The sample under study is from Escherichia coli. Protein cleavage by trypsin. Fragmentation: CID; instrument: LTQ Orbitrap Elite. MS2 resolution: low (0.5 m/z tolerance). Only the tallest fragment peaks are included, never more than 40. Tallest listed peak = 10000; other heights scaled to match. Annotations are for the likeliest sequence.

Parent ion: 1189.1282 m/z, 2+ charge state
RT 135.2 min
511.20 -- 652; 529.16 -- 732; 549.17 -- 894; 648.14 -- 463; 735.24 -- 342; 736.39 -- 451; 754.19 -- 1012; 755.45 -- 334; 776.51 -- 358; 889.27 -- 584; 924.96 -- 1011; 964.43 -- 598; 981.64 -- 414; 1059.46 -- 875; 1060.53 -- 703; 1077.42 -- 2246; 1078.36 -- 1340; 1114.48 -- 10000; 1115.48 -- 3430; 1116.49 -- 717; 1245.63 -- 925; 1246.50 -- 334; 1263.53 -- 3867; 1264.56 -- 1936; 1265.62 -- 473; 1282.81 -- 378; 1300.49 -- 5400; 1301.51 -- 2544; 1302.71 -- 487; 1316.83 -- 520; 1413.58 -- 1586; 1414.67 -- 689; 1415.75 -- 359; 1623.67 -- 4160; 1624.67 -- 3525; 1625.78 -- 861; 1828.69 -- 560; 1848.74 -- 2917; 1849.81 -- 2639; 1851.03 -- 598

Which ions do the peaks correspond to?
549.17 [y5]; 648.14 [y6]; 889.27 [y8]; 1114.48 [y10]; 1300.49 [y11]; 1413.58 [y12]; 1623.67 [y14]; 1848.74 [y16]; 924.96 [y16^2+]; 981.64 [y17^2+]; 529.16 [b5]; 754.19 [b7]; 964.43 [b9]; 1077.42 [b10]; 1263.53 [b11]; 511.20 [b5-H2O]; 1059.46 [b10-H2O]; 1245.63 [b11-H2O]; 1078.36 [b10 M+1]; 1115.48 [y10 M+1]; 1264.56 [b11 M+1]; 1301.51 [y11 M+1]; 1414.67 [y12 M+1]; 1624.67 [y14 M+1]; 1849.81 [y16 M+1]

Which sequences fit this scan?
TAQDLPQPLLWPQLQVSEGEK
Assignment confidence: very strong

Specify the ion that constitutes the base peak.
m/z 1114.48: y10, the last 10 residues (PQLQVSEGEK), charge 1+.

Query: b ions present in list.
b5, b7, b9, b10 and b11.

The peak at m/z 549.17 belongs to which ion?
m/z 549.17 is y5: the last 5 residues (SEGEK), charge 1+.

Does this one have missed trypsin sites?
No missed cleavages.